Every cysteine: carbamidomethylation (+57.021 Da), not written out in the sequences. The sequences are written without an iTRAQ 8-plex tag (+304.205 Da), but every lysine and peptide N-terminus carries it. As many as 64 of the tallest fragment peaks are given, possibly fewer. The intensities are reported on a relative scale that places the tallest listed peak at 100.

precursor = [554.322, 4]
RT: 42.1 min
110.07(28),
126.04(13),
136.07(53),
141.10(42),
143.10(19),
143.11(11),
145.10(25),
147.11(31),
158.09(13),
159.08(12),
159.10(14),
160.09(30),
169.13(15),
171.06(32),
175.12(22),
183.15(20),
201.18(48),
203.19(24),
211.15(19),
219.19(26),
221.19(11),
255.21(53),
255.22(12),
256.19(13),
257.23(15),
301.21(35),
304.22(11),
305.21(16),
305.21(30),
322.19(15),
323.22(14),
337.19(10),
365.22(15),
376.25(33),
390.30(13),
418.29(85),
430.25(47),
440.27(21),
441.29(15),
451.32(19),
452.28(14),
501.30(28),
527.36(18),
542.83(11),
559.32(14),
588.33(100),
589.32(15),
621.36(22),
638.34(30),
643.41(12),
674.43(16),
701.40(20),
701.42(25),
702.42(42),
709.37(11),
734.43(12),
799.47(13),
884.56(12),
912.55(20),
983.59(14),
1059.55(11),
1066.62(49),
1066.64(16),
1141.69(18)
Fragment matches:
m/z 175.12: y(1)
m/z 322.19: y(2)
m/z 621.36: y(4)
m/z 734.43: y(5)
m/z 376.25: b(1)
m/z 158.09: y(1)-NH3
First choice: AFNAKPAATIIWFR
Confidence: 50%
Also possible: FDAAKLALRWVCR, 10%; another sequence or form, 40%
Different peptides fit this precursor.

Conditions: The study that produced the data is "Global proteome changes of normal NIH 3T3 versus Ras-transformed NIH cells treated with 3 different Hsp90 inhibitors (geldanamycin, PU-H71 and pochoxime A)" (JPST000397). The specimen is from Mus musculus. The peptides come from proteins digested with trypsin. Instrument of acquisition: TripleTOF 5600.